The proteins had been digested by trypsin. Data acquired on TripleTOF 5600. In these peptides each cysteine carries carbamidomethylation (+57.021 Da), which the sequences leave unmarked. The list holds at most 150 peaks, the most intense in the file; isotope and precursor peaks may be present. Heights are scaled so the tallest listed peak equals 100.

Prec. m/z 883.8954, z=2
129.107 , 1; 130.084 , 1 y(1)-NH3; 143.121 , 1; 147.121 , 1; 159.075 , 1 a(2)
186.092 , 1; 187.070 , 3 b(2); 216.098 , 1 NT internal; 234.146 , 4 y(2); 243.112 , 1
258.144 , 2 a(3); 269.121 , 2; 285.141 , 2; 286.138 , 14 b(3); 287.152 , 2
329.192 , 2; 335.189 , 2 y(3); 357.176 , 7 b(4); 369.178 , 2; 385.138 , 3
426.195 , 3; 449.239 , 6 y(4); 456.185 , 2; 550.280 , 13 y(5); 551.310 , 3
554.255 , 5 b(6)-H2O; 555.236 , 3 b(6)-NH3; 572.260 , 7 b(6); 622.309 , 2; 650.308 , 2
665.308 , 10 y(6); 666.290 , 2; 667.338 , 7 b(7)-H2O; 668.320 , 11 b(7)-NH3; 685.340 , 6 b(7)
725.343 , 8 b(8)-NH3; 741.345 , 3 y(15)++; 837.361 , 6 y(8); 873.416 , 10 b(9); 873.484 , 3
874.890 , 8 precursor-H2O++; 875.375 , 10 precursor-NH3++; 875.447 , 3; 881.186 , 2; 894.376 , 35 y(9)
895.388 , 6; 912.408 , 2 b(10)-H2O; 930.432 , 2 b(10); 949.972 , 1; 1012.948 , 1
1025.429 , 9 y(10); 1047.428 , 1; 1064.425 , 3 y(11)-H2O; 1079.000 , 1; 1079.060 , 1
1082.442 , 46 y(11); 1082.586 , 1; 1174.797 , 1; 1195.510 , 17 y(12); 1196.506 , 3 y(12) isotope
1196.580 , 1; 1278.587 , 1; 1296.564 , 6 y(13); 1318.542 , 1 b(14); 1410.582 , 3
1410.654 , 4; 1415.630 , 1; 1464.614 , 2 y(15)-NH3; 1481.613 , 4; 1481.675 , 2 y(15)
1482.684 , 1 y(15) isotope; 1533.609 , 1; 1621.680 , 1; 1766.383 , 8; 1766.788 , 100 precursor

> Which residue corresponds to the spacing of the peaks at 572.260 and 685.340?
The step is 113.080; leucine or isoleucine (L/I) has residue mass 113.084 and matches it.

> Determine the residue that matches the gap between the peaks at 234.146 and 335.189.
Here the gap is 101.043, a match for threonine (T) with its residue mass of 101.048.

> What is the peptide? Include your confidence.
1. DAVANTLGMGGDN[+0.9840]TNTSK - 99%

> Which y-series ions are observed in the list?
y2, y3, y4, y5, y6, y8, y9, y10, y11, y12, y13 and y15.

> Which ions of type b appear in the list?
b2, b3, b4, b6, b7, b9, b10 and b14.